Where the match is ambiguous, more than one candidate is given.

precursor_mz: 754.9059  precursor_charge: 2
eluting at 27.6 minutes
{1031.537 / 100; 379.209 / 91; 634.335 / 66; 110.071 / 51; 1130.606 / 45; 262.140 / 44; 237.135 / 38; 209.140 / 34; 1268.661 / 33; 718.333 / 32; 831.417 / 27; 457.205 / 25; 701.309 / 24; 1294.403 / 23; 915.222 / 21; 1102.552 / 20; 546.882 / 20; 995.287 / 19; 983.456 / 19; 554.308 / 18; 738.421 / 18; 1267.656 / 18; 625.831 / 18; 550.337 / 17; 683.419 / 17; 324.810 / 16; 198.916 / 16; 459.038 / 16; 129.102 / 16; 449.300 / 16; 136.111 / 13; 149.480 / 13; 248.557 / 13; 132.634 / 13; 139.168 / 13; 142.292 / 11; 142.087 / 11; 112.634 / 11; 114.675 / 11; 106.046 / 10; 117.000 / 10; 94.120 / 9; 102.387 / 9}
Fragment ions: 262.140 -> y2 +DK | 718.333 -> y6 | 831.417 -> y7 +I | 1031.537 -> y9 +SL | 1130.606 -> y10 +V | 1267.656 -> y11 +H | 634.335 -> y11²⁺ | 379.209 -> b3 +IQH | 129.102 -> y1-H2O | 701.309 -> y6-NH3 | 209.140 -> int HV-CO | 237.135 -> int HV | 457.205 -> int NK[Formyl]AD | 110.071 -> immonium H
Interpretation: IQHVSLINK[Formyl]ADDK
Conf.: high, 85%
Mods: formylation on K9; Precursor mass error: -1.5 ppm; Intensity explained: 57%; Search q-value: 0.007; Measured neutral mass: 1507.797 Da; Order taken from the database: I1-Q2, S5-L6, N8-D11, D12-K13

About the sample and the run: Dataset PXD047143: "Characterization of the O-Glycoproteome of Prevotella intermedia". The sample was prepared from Prevotella intermedia ATCC 25611 = DSM 20706. Sample conditions: strain: ATCC 25611. enzyme=trypsin. Run on Orbitrap Fusion Lumos.